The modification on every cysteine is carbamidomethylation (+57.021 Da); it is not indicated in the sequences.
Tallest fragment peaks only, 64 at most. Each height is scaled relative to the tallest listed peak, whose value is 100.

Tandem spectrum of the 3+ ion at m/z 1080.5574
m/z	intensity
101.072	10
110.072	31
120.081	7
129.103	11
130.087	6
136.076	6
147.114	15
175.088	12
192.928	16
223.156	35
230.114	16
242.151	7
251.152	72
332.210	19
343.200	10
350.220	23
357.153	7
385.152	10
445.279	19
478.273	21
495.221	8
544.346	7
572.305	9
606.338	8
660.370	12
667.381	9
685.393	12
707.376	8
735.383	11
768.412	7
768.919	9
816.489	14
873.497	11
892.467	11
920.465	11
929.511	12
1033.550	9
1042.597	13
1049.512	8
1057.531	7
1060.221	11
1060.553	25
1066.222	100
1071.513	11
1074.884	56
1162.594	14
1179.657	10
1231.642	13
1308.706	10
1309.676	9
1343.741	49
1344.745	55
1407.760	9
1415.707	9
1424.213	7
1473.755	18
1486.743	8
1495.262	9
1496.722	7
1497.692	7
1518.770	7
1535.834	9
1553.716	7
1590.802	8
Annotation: 147.114 = y1, 445.279 = y4, 544.346 = y5, 929.511 = y8, 1042.597 = y9, 1179.657 = y10, 1308.706 = y11, 1407.760 = y12, 1535.834 = y13, 768.412 = y13^2, 1495.262 = y25^2, 251.152 = b2, 350.220 = b3, 606.338 = b5, 735.383 = b6, 920.465 = b8, 1033.550 = b9, 1162.594 = b10, 129.103 = y1-H2O, 130.087 = y1-NH3, 1486.743 = y25-NH3^2, 332.210 = b3-H2O, 223.156 = a2, 892.467 = a8, 1074.884 = precursor-NH3^3, 242.151 = internal QL, 101.072 = Imm-Q, 110.072 = Imm-H, 768.919 = y13^2 M+1
Likeliest peptide: HLVQQEGQLEQQ[Deamidated]ERQVEHLEQQVGQLK
Confidence: 0.45
Lower-ranked matches: HLVQQEGQLEQ[Deamidated]QERQVEHLEQQVGQLK, probability 0.35; HLVQQEGQLEQQERQ[Deamidated]VEHLEQQVGQLK, probability 0.15
Positional isomers that this scan does not fully resolve.
Protein's organism: Homo sapiens
Precursor neutral mass: 3238.650 Da

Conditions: The sample under study is from Homo sapiens. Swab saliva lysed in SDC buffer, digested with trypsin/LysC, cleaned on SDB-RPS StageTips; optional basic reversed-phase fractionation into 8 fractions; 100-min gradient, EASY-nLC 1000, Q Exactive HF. Sample conditions: material: saliva; clinical group: healthy. The proteins had been digested by trypsin. Fragmentation method: HCD.